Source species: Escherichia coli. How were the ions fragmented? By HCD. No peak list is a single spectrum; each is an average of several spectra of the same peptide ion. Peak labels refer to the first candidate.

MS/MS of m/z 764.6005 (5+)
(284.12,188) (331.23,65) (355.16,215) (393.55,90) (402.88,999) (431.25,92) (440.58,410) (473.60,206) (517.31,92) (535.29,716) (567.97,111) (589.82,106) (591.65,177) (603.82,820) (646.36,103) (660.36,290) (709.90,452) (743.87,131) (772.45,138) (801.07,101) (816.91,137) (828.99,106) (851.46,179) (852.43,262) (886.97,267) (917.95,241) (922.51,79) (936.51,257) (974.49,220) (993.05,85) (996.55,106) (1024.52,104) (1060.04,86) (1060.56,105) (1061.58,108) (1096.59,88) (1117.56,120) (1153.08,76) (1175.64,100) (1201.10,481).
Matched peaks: 284.12 int(PAD) | 331.23 y3 | 355.16 int(PADA) | 402.88 b11+++ | 440.58 b12+++ | 473.60 b13+++ | 517.31 y4 | 535.29 b10++ | 567.97 b16+++ | 591.65 b17+++ | 603.82 b11++ | 646.36 y5 | 660.36 b12++ | 709.90 b13++ | 801.07 y21+++ | 816.91 y13++ | 851.46 b16++ | 852.43 y14++ | 886.97 b17++ | 917.95 y15++ | 936.51 b18++ | 974.49 y16++ | 993.05 b19++ | 1201.10 y21++
Hits:
1) RRAEIVAGSEHIVPADAVIMAFGFRPHNMEWLAK (prob. 90%)
Modifications: none
Bond coverage: 13 of 33
Protein match: Glutamate synthase [NADPH] small chain (gltD, P09832)
Position in protein: 378-411
Residues whose order the peaks leave open: R1-E10, P14-D16, F22-M29, L32-K34